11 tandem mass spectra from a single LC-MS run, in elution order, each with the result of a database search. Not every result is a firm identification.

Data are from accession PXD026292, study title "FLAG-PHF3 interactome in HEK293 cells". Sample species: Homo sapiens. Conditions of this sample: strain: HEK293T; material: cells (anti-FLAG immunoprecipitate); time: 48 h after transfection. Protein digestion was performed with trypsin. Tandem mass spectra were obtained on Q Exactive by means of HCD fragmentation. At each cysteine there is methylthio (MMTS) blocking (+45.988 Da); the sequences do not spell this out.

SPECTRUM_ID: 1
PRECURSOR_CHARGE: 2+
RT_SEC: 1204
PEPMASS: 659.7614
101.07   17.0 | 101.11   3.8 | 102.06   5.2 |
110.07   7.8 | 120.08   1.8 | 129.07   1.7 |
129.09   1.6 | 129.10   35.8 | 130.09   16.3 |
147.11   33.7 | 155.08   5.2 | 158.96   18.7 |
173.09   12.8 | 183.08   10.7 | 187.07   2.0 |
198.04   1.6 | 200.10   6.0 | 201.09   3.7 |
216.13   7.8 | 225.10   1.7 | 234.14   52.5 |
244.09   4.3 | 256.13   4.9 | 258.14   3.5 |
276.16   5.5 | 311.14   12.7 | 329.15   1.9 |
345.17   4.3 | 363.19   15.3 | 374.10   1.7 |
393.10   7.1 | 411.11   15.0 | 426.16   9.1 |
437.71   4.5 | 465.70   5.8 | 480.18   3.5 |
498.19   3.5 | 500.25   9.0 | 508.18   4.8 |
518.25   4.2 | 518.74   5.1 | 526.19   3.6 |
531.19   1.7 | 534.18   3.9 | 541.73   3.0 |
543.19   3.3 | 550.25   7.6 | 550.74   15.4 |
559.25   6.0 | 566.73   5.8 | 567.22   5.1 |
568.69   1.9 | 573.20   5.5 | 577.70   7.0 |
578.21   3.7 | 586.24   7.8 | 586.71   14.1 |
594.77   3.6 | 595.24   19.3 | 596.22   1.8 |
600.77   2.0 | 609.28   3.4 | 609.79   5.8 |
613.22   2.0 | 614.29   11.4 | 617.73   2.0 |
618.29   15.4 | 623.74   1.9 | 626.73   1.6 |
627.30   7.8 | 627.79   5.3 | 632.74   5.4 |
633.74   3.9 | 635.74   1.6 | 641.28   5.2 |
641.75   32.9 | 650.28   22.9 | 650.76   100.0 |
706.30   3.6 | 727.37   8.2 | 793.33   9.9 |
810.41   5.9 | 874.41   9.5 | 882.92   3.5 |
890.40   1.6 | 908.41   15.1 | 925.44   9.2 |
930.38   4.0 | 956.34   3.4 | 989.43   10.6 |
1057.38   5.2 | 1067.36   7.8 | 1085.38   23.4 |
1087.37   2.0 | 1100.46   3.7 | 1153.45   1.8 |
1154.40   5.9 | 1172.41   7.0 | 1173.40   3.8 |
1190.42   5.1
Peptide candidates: unknown
Observed mass: 1317.508 Da

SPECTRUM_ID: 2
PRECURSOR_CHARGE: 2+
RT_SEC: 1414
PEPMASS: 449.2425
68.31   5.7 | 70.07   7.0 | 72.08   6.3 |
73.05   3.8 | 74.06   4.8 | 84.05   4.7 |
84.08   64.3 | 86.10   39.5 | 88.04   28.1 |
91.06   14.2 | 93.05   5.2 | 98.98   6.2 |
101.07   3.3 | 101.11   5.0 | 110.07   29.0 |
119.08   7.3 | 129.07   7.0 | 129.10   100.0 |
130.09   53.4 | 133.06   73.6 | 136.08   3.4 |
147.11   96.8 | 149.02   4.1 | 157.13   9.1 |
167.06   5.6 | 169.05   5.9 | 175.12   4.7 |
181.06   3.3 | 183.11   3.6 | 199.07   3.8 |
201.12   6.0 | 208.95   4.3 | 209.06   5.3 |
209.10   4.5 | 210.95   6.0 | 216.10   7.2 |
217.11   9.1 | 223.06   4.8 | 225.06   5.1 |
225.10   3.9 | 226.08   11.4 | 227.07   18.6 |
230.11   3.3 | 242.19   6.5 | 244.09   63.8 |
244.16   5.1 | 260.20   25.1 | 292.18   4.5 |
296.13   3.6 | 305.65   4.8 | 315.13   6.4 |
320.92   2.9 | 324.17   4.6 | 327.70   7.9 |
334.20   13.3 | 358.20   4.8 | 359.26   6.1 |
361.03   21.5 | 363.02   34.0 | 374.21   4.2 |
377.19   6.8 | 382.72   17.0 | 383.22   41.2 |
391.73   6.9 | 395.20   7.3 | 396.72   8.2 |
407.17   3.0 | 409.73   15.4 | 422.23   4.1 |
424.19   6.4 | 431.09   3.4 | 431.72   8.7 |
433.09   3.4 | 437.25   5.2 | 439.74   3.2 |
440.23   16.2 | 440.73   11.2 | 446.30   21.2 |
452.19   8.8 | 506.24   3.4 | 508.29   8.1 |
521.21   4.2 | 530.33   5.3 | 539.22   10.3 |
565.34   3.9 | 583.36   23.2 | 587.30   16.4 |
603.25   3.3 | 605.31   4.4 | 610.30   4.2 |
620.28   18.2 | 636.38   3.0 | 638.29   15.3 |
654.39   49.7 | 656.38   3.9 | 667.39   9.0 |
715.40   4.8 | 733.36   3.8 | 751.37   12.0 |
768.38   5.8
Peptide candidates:
  N[+0.9840]QAHSVLK | 99%
Modified residues: deamidation on N1
Organism: Homo sapiens
Observed mass: 896.470 Da
Fragment ions:
ion	m/z
Imm-V	72.08
Imm-Q-NH3	84.05
Imm-K-NH3	84.08
Imm-L/I	86.10
a1	88.04
Imm-Q	101.07
Imm-K	101.11
Imm-H	110.07
y1-H2O	129.10
y1-NH3	130.09
y1	147.11
internal-AH	209.10
a2	216.10
internal-HS	225.10
b2-H2O	226.08
b2-NH3	227.07
y2-H2O	242.19
b2	244.09
y2	260.20
y5^2	292.18
internal-AHS	296.13
b3	315.13
internal-HSV	324.17
y6^2	327.70
y3	359.26
y7-H2O^2	382.72
y7-NH3^2	383.22
y7^2	391.73
internal-AHSV	395.20
a4	424.19
internal-HSVL	437.25
p-H2O^2	440.23
p-NH3^2	440.73
y4	446.30
b4	452.19
b5-H2O	521.21
b5	539.22
y5-H2O	565.34
y5	583.36
a6	610.30
b6-H2O	620.28
y6-H2O	636.38
b6	638.29
y6	654.39
b7-H2O	733.36
b7	751.37

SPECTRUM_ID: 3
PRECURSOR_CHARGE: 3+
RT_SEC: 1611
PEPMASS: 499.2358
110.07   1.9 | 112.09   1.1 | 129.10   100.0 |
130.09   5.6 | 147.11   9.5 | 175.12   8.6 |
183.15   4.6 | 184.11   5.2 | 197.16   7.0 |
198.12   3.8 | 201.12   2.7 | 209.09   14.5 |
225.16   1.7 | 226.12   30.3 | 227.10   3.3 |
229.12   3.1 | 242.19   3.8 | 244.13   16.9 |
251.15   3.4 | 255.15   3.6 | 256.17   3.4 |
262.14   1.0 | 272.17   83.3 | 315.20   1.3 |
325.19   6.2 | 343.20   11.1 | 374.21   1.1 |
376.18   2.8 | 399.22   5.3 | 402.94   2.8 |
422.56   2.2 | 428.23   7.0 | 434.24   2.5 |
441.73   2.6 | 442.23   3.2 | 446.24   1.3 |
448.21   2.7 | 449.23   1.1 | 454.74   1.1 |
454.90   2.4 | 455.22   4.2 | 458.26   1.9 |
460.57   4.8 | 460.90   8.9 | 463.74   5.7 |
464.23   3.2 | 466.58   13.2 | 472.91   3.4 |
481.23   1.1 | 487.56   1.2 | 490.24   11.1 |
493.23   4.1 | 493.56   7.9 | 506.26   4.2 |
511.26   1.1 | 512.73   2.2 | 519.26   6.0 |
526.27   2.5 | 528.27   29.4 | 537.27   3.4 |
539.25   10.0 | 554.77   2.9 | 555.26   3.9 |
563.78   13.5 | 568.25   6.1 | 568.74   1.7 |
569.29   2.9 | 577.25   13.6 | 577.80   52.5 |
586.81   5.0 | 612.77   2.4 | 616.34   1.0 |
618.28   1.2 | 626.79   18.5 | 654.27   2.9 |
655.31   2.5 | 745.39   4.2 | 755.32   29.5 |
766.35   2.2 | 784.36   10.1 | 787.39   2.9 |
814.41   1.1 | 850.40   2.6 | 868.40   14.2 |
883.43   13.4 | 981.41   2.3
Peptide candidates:
  DKVEENSVRS[+79.9663]PR | 95%
Modified residues: phosphorylation on S10
Organism: Homo sapiens
Observed mass: 1494.686 Da
Fragment ions:
ion	m/z
Imm-R-NH3	112.09
y1	175.12
internal-VE-CO	201.12
b2-H2O	226.12
b2-NH3	227.10
internal-VE	229.12
b2	244.13
y2-NH3	255.15
y2	272.17
a3	315.20
b3-H2O	325.19
b3	343.20
y7-H3PO4^2	399.22
y7^2	448.21
y8-H3PO4^2	463.74
p-H3PO4^3	466.58
p-H2O^3	493.23
p-NH3^3	493.56
y8^2	512.73
y9-H3PO4^2	528.27
b10-H3PO4^2	563.78
y9-H2O^2	568.25
y9-NH3^2	568.74
y9^2	577.25
y10-H3PO4^2	577.80
b10^2	612.77
y10-NH3^2	618.28
y10^2	626.79

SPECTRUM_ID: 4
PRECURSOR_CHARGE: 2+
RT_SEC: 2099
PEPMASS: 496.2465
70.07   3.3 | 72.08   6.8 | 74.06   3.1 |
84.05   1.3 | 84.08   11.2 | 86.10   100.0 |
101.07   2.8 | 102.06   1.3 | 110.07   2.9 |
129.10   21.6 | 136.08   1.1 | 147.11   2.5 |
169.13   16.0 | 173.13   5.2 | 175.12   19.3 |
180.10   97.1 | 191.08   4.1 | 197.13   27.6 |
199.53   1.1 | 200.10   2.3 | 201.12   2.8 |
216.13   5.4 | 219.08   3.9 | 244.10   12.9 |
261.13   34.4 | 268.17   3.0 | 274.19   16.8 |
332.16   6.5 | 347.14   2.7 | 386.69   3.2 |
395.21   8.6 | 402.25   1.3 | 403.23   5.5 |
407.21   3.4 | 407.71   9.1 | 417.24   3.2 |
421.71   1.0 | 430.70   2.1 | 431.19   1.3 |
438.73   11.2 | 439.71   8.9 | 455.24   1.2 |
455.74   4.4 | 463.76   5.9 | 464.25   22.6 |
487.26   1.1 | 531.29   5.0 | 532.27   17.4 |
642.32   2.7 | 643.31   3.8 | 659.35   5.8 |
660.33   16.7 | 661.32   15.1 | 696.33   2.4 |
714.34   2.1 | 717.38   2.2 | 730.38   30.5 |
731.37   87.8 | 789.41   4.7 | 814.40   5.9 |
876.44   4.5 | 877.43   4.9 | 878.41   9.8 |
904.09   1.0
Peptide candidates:
  LM[+15.9949]AQEQ[+0.9840]VR | 90%
  LM[+15.9949]AQ[+0.9840]EQVR | 5%
Modified residues: oxidation on M2 and deamidation on Q6
Organism: Homo sapiens
Observed mass: 990.478 Da
Fragment ions (top candidate):
ion	m/z
Imm-V	72.08
Imm-E-H2O	84.05
Imm-L/I	86.10
Imm-Q	101.07
Imm-E	102.06
y1	175.12
internal-M[+15.9949]A-CO	191.08
b2-CH4SO	197.13
internal-AQ	200.10
internal-M[+15.9949]A	219.08
b2	261.13
b3-CH4SO	268.17
y2	274.19
b3	332.16
internal-M[+15.9949]AQ	347.14
y3	403.23
y7-CH4SO^2	407.71
y7-H2O^2	430.70
y7-NH3^2	431.19
y7^2	439.71
p-CH4SO^2	464.25
y4	532.27
y5-H2O	642.32
y5	660.33
y6-NH3	714.34
y6	731.37
y7-CH4SO	814.40
y7	878.41

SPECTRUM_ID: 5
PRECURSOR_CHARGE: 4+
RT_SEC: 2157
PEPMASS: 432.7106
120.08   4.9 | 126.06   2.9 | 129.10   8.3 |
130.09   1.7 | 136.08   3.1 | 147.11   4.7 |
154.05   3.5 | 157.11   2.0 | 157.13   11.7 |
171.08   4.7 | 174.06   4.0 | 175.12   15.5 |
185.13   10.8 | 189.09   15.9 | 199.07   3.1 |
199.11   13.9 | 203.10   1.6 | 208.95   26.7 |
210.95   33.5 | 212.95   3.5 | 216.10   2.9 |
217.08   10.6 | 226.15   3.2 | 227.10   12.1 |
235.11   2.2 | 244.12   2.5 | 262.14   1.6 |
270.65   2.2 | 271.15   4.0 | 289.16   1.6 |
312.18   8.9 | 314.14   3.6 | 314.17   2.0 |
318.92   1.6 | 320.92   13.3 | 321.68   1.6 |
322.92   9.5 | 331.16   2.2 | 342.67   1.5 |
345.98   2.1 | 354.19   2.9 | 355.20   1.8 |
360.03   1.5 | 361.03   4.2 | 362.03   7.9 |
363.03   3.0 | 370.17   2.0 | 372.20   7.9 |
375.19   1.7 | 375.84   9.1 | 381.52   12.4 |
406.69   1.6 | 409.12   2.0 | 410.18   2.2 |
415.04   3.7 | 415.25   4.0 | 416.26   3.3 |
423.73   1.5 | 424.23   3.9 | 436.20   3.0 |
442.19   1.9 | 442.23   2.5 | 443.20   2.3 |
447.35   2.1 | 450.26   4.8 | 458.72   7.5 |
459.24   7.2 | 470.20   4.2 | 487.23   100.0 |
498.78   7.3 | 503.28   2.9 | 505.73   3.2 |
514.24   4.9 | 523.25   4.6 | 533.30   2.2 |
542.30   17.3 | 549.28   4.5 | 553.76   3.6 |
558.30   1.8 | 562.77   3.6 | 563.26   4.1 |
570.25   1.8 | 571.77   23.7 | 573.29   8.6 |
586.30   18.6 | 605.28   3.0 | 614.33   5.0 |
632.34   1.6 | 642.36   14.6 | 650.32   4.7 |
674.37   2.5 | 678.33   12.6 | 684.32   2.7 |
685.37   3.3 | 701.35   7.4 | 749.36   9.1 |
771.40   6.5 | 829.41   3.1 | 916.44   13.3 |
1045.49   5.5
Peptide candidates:
  RNTDVPESQQNFHR | 99%
Modified residues: none
Organism: Homo sapiens
Observed mass: 1726.813 Da
Fragment ions:
ion	m/z
Imm-F	120.08
y1-H2O	157.11
y1	175.12
internal-TD-CO	189.09
internal-TD-H2O	199.07
internal-PE-CO	199.11
internal-NT	216.10
internal-TD	217.08
internal-PE	227.10
b4-H2O^2	235.11
b4^2	244.12
b2	271.15
y2	312.18
internal-PES	314.14
y5-NH3^2	342.67
b3-H2O	354.19
b3	372.20
y9^3	381.52
b7^2	406.69
y7^2	458.72
b4-NH3	470.20
b4	487.23
b9-NH3^2	505.73
b9^2	514.24
y8^2	523.25
a5	558.30
y9-H2O^2	562.77
y9-NH3^2	563.26
internal-PESQQ	570.25
y9^2	571.77
y4	573.29
b5	586.30
y5-NH3	684.32
y5	701.35
y6	829.41
y7	916.44
y8	1045.49

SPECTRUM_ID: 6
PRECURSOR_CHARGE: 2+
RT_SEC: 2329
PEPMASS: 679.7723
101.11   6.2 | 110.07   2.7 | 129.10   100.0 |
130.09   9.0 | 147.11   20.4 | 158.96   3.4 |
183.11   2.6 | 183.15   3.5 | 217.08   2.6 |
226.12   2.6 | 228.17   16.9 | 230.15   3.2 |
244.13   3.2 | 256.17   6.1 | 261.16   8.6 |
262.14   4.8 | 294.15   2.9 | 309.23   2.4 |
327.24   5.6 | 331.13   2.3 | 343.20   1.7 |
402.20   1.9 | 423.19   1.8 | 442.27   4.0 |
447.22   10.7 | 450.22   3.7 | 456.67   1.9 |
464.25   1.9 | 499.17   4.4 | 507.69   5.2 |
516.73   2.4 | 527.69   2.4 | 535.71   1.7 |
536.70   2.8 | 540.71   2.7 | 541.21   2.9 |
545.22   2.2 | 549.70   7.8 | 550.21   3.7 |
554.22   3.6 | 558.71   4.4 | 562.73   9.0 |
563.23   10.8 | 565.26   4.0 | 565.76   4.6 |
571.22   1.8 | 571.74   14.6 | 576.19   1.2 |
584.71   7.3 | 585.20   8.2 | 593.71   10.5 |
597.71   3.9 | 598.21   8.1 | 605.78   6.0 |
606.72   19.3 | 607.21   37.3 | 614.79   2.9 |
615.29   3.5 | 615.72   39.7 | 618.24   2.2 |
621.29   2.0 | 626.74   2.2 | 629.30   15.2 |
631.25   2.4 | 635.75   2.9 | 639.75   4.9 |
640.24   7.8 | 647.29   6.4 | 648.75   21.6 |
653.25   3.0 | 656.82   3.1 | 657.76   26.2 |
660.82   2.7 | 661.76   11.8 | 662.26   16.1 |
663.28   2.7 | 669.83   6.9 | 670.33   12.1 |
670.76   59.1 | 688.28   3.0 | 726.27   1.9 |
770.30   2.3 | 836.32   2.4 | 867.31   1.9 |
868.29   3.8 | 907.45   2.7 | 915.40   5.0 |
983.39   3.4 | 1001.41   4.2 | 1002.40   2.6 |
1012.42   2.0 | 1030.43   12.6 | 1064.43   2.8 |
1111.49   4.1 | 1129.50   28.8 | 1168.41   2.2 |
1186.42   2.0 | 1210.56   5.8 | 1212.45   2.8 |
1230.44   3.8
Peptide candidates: not identified
Observed mass: 1357.530 Da

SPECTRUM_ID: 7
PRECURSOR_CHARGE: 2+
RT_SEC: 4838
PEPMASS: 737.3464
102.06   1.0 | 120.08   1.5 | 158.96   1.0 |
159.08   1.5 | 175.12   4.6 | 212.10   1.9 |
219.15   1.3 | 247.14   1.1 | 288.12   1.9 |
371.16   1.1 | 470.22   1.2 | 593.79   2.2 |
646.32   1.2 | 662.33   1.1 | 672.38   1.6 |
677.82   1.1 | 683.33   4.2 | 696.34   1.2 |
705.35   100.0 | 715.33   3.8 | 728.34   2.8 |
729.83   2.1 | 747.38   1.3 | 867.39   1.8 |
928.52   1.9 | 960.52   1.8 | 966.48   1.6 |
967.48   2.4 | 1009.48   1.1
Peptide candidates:
  TGETVVEEM[+15.9949]IATR with a sodium ion in place of a proton (+21.982 Da); the site is not settled | 40%
Observed mass: 1472.678 Da
Fragment ions:
ion	m/z
Imm-E	102.06
b2	159.08
y1	175.12
b3	288.12
b4-H2O	371.16
b5-H2O	470.22
y10^2	593.79
y12-H2O^2	677.82
p-CH4SO^2	705.35
p-H2O^2	728.34

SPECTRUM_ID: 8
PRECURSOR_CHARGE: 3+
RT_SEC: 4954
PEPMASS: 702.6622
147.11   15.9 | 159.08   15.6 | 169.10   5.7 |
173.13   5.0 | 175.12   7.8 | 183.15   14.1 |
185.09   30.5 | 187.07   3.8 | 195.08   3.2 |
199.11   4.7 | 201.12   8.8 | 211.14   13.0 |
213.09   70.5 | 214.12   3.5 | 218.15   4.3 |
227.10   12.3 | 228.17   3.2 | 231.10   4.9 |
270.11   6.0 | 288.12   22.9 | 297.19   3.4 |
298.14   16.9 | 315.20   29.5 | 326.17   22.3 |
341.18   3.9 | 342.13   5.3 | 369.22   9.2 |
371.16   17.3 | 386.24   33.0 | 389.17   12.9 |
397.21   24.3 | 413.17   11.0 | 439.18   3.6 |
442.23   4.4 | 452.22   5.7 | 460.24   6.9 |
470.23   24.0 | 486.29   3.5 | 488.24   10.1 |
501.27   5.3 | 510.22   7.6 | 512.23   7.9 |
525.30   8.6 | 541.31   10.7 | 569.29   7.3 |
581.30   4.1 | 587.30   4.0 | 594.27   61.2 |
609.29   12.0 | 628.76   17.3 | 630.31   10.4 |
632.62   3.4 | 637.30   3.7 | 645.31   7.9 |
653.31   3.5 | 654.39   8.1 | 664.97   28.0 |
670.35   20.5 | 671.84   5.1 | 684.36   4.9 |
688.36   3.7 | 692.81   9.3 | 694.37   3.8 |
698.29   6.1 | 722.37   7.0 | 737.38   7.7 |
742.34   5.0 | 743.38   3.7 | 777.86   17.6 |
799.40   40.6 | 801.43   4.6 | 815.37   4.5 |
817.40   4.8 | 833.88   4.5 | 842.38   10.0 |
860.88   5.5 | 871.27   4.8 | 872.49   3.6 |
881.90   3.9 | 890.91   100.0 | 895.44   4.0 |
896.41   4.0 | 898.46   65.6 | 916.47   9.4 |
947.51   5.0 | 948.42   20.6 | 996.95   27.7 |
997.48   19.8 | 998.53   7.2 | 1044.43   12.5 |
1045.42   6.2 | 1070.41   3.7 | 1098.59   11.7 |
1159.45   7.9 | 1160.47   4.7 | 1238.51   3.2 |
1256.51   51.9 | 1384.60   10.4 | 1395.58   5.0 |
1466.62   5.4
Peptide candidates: unassigned
Observed mass: 2104.965 Da

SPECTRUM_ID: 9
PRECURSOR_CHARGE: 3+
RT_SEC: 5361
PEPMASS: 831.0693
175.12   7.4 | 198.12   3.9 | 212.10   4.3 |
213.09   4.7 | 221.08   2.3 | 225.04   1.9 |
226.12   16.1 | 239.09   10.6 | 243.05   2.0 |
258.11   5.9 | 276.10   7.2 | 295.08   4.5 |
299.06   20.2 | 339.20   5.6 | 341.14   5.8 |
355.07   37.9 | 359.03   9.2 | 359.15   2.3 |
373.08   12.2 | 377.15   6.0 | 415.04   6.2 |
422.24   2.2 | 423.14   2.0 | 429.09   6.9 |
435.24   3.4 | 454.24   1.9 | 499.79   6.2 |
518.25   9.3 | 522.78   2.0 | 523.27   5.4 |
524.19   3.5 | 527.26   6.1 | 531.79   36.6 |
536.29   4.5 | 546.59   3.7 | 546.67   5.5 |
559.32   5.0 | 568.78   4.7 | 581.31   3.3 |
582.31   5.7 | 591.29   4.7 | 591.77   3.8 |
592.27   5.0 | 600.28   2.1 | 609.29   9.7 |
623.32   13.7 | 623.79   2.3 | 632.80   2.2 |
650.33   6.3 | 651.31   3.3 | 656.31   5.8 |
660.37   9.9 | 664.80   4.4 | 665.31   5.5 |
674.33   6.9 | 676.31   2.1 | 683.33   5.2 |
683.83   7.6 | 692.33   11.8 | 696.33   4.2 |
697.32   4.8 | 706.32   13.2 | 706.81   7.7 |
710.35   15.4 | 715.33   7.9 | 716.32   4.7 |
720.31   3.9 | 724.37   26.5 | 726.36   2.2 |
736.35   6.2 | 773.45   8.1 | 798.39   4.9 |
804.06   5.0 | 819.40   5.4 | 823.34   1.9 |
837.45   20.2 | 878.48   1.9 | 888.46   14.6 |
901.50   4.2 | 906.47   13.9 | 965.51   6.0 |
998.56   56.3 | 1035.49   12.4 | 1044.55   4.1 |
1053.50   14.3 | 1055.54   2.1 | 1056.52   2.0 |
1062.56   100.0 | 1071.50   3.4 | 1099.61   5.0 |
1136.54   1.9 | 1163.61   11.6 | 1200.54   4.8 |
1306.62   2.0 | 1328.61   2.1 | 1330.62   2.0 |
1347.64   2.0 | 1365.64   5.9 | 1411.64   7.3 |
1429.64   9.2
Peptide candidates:
  EQTLHTPVMM[+31.9898]QTPQLTSTIM[+15.9949]R | 60%
  EQTLHTPVM[+31.9898]MQTPQLTSTIM[+15.9949]R | 30%
Organism: Homo sapiens
Observed mass: 2490.186 Da
Fragment ions (top candidate):
ion	m/z
y1	175.12
internal-PQ-CO	198.12
internal-PQ	226.12
b2	258.11
internal-MM[+31.9898]	295.08
internal-PQL	339.20
b3-H2O	341.14
internal-MM[+31.9898]Q	423.14
y3	435.24
b4-H2O	454.24
y9-CH4SO^2	499.79
y9-H2O^2	522.78
y9-NH3^2	523.27
internal-MM[+31.9898]QT	524.19
y9^2	531.79
y4	536.29
y5-CH4SO	559.32
y10^2	582.31
b5-H2O	591.29
b10-H2O^2	591.77
b5-NH3	592.27
b5	609.29
y5	623.32
y6-CH4SO	660.37
b11^2	664.80
b6-H2O	692.33
b12-H2O^2	706.32
b12-NH3^2	706.81
b6	710.35
b12^2	715.33
internal-PVMM[+31.9898]QT	720.31
y6	724.37
y7-CH4SO	773.45
y7	837.45
a8	878.48
b8-H2O	888.46
b8	906.47
y8	965.51
y9-CH4SO	998.56
y9-H2O	1044.55
y9	1062.56
y10-CH4SO	1099.61
y10	1163.61
b10	1200.54
b11	1328.61
b12-H2O	1411.64
b12	1429.64

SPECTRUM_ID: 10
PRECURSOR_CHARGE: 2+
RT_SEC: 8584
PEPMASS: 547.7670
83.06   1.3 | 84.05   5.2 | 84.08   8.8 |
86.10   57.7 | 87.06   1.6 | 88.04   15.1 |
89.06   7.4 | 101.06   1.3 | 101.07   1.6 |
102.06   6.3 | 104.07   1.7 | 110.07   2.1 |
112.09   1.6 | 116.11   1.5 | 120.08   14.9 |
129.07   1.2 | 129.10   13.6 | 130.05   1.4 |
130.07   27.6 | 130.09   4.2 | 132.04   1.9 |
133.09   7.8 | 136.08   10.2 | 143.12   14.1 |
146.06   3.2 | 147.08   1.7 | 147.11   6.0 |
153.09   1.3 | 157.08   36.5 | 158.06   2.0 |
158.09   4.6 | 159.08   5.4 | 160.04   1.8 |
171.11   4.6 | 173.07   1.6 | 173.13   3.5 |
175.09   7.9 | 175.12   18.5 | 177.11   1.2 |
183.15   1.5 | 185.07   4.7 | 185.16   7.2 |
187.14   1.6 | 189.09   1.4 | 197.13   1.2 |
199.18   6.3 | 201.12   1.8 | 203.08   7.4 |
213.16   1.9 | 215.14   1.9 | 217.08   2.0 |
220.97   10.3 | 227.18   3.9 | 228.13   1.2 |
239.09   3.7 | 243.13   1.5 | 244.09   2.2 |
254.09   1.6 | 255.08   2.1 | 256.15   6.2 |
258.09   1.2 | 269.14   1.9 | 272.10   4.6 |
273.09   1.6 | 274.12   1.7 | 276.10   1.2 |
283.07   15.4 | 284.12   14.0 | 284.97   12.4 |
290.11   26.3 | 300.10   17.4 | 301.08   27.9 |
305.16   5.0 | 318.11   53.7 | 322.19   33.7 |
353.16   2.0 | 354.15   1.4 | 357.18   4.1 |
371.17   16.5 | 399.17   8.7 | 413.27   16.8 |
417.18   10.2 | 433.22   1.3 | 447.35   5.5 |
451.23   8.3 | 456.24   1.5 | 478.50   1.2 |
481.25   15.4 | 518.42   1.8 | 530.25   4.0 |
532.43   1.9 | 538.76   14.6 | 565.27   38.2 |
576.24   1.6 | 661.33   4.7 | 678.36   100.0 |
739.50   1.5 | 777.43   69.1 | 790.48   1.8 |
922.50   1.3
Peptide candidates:
  DW[+15.9949]VLNEFR | 75%
Observed mass: 1093.519 Da
Fragment ions:
ion	m/z
Imm-E-H2O	84.05
Imm-L/I	86.10
Imm-N	87.06
a1	88.04
Imm-E	102.06
Imm-R-NH3	112.09
Imm-F	120.08
y1-NH3	158.09
y1	175.12
internal-VL-CO	185.16
internal-VL	213.16
internal-LN	228.13
internal-NE	244.09
a2	290.11
b2-H2O	300.10
y2-NH3	305.16
b2	318.11
y2	322.19
internal-LNE	357.18
b3-H2O	399.17
b3	417.18
y3-H2O	433.22
y3	451.23
internal-VLNE	456.24
y7-H2O^2	481.25
p-H2O^2	538.76
y4	565.27
y5-NH3	661.33
y5	678.36
y6	777.43

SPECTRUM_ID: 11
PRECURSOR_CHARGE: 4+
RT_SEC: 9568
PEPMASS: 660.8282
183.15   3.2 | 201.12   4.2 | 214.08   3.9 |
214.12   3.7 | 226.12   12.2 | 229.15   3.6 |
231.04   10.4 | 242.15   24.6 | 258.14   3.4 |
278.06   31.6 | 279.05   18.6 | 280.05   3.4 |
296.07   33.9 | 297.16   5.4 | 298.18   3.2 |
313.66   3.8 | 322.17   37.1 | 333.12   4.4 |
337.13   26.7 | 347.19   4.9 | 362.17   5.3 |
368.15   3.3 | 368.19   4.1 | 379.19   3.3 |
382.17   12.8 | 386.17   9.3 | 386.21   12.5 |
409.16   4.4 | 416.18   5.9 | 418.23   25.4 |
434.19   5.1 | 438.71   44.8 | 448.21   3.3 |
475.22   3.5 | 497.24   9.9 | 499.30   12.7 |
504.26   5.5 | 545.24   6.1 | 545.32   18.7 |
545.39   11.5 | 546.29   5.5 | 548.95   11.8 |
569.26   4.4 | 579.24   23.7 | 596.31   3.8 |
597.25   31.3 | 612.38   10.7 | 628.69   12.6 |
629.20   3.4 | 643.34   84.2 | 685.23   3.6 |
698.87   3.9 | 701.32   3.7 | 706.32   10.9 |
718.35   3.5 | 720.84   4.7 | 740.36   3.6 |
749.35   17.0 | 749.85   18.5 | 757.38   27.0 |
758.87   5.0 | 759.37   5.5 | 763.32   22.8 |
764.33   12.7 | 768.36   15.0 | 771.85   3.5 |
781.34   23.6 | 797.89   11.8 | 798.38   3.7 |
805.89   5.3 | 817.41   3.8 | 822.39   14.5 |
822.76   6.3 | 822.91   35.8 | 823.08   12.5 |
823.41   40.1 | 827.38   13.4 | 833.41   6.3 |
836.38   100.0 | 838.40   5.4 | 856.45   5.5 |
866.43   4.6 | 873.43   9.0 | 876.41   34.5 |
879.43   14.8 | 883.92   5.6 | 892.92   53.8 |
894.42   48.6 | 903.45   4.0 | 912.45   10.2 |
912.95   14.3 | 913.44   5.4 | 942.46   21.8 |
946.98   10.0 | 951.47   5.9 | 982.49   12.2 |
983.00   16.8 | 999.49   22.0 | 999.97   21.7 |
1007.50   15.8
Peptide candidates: not identified
Observed mass: 2639.284 Da